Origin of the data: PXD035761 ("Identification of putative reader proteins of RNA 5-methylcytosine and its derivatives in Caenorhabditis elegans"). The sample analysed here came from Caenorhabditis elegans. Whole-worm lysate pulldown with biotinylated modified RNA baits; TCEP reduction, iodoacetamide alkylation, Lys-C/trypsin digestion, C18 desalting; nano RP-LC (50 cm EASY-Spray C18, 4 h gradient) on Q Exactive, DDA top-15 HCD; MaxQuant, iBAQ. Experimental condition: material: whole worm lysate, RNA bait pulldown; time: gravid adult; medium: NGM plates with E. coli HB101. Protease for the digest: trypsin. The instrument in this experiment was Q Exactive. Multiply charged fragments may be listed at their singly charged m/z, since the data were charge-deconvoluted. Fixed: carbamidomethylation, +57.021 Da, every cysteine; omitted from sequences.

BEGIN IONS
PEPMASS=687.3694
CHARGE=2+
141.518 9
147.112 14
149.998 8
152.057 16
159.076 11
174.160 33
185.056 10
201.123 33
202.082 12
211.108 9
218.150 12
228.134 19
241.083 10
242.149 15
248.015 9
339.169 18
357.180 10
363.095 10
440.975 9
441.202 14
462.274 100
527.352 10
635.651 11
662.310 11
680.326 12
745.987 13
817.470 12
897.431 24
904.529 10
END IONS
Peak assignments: y1 at 147.112, y2 at 218.150, y4 at 462.274, y7 at 817.470, b3 at 357.180, b2-18 at 211.108, b3-18 at 339.169, a2 at 201.123, VQ internal at 228.134
Possible identities:
1) EVQEAELLPFAK, 0.90
PTMs: none
Intensity explained: 47%
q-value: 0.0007
Protein: Mediator of RNA polymerase II transcription subunit 14 (rgr-1, Q03570)
Species: Caenorhabditis elegans